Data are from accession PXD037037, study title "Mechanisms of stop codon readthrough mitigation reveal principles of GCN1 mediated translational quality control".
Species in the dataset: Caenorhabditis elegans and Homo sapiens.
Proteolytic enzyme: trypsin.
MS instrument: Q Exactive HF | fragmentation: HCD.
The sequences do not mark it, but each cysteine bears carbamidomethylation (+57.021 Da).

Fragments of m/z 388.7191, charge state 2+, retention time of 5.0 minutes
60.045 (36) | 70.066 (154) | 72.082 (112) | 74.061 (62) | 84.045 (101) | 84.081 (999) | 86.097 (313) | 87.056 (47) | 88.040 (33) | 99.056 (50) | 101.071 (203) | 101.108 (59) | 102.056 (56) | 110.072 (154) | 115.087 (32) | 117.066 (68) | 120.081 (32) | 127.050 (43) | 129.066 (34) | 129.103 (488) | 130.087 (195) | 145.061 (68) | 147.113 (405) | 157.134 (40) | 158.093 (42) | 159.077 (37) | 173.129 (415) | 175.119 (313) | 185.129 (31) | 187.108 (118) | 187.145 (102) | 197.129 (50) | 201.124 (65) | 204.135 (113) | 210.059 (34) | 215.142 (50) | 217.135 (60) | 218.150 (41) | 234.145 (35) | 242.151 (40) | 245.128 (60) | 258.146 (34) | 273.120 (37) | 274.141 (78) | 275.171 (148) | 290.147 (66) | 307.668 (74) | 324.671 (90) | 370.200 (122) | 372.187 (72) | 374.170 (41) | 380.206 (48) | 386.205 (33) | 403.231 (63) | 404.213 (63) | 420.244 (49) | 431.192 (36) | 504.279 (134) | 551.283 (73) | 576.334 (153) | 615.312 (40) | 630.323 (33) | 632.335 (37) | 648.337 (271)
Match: KPFEGAK [almost certain]
PTMs: none
Mass error: +1.0 ppm
Cleavages seen: 6 of 6
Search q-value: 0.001
Protein match: Transthyretin-like family protein (ttr-48, Q23378)
Residues: 44-50
Order taken from the database: none
Peak identities:
70.066	imm. P
84.045	imm. E-H2O
84.081	imm. K-NH3
101.108	a1+
102.056	imm. E
120.081	imm. F
129.103	y1-H2O+
130.087	y1-NH3+
147.113	y1+
201.124	y2-NH3+
218.150	y2+
258.146	y3-NH3+
275.171	y3+
324.671	y6++
374.170	PFE internal
380.206	parent-NH3++
386.205	y4-H2O+
404.213	y4+
431.192	PFEG internal
551.283	y5+
630.323	b6+
648.337	y6+